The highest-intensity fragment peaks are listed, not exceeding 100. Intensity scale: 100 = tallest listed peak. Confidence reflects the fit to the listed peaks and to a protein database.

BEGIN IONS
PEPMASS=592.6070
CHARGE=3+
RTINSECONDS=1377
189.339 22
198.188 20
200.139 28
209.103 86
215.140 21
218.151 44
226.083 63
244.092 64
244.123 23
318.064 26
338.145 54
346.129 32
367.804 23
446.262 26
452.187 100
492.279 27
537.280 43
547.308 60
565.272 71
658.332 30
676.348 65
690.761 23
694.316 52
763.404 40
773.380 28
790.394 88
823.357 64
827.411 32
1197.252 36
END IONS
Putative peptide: AHENLEEYNETDLAK (99%)
Modified residues: none | Share of listed intensity explained: 70% | Order not fixed by the main ion series: A1-H2, D12-L13, A14-K15
Peaks accounted for:
  452.187 b4
  790.394 y7
  209.103 b2
  565.272 b5
  676.348 y6
  244.092 EN internal
  823.357 b7
  226.083 EN-H2O internal
  547.308 y5
  338.145 b3
  694.316 b6
  218.151 y2
  537.280 a5
  200.139 y2-H2O
  446.262 y4

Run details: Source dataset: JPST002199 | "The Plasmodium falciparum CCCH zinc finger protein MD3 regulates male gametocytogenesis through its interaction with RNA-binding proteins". The sample: organism: Plasmodium falciparum. Peptides were generated by digestion with trypsin. How were the ions fragmented? By HCD.